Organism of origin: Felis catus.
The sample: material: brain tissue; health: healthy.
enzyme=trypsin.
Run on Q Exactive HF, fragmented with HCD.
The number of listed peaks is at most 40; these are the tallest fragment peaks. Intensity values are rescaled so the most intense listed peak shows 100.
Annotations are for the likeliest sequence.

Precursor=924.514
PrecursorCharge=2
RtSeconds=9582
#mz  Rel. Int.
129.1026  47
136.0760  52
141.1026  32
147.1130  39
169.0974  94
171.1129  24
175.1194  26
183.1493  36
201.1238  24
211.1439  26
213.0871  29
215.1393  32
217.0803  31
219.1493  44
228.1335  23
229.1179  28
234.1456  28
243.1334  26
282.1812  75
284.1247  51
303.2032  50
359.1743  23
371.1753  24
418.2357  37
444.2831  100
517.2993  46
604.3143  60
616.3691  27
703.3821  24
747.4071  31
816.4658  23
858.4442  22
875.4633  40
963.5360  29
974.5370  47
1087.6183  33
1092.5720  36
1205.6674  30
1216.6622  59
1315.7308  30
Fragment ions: {"147.11": "y1 +K", "234.15": "y2 +S", "444.28": "y4 +PL", "604.31": "y5 +C(+57.02)", "703.38": "y6 +V", "816.47": "y7 +L", "963.54": "y8 +F", "1092.57": "y9 +E", "1205.67": "y10 +L", "129.10": "y1-18", "219.15": "a2", "282.18": "PAL internal", "284.12": "DPA internal", "371.18": "C(+57.02)PL internal"}
Top candidate: VFDPALLEFLVC(+57.02)PLSK
Posterior probability: 99%
Matched intensity: 40%
Cleavages seen: 9 of 15
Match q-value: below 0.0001
From protein: Protein preY, mitochondrial (PYURF, A0ABI7ZAL7)
Protein positions: 50-65
Organism: Felis catus
Observed mass: 1847.013 Da
Order taken from the database: V1-L6, P13-L14
Apparently also in the isolation window: LGFSEVELVQMVVDGVK/2 at m/z 925.00, with b2 171.11, y3 303.20, y5 517.30, y6 616.37, y7 747.41, y8 875.46, y9 974.54, y10 1087.62, y11 1216.66, y12 1315.73